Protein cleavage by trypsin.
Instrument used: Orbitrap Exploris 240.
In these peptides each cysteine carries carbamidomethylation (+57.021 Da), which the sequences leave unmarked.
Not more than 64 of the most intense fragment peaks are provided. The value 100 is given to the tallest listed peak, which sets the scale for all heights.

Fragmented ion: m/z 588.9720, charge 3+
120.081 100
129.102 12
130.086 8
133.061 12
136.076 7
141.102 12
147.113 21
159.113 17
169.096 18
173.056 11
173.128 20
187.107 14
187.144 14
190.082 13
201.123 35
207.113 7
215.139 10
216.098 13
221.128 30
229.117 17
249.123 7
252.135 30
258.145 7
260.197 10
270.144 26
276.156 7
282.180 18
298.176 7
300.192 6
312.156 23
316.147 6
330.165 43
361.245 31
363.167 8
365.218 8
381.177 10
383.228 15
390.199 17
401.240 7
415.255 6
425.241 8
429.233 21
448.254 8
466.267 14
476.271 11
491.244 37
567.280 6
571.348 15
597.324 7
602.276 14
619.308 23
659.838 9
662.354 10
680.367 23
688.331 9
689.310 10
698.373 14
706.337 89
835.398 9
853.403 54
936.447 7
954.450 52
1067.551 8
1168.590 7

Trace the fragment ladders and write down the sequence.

Charge 3+ and m/z 588.9720 put the neutral mass of the precursor at 1763.894 Da.

y series, C-terminal residue first, counted from water plus a proton (19.018):
y1 147.113: +128.095 = K
y2 276.156: +129.043 = E
y3 390.199: +114.043 = N
y4 491.244: +101.045 = T
y5 619.308: +128.064 = Q
y6 706.337: +87.029 = S
y7 853.403: +147.066 = F
y8 954.450: +101.047 = T
y9 1067.551: +113.101 = L/I
y10 1168.590: +101.039 = T
From: last y ion; to: whole peptide (MH+); difference: 596.31 = unidentified residues

b ions in order from the N-terminus, measured from a proton (1.007):
b2 201.123: +200.116 = a mass that would fit L/I + S, or T + V
b3 300.192: +99.069 = V
b4 429.233: +129.041 = E
b6 597.324: +168.091 = a mass that would fit A + P
b7 698.373: +101.049 = T

Putting the steps together: [gap 200.116]VE[gap 168.091]TLTFSQTNEK. This is not a full sequence. Any L could be I.

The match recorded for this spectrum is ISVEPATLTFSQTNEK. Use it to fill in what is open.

- IS: calculated 200.116, observed 200.116
- PA: calculated 168.090, observed 168.091
Its calculated mass is 1763.894 Da, and the precursor gives 1763.894.

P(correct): 0.99
Assigned peaks: 147.113 y1+ | 276.156 y2+ | 390.199 y3+ | 491.244 y4+ | 619.308 y5+ | 706.337 y6+ | 853.403 y7+ | 954.450 y8+ | 1067.551 y9+ | 1168.590 y10+ | 201.123 b2+ | 300.192 b3+ | 429.233 b4+ | 597.324 b6+ | 698.373 b7+ | 129.102 y1-H2O+ | 130.086 y1-NH3+ | 258.145 y2-H2O+ | 602.276 y5-NH3+ | 688.331 y6-H2O+ | 689.310 y6-NH3+ | 835.398 y7-H2O+ | 936.447 y8-H2O+ | 659.838 y12-H2O++ | 282.180 b3-H2O+ | 680.367 b7-H2O+ | 173.128 a2+ | 401.240 a4+ | 141.102 int. PA-CO | 159.113 int. SV-CO | 169.096 int. PA | 187.107 int. SV | 187.144 int. TL-CO | 215.139 int. TL | 216.098 int. SQ | 221.128 int. TF-CO | 229.117 int. VE | 249.123 int. TF | 252.135 int. PAT-H2O | 270.144 int. PAT | 363.167 int. FSQ | 383.228 int. PATL | 120.081 imm(F)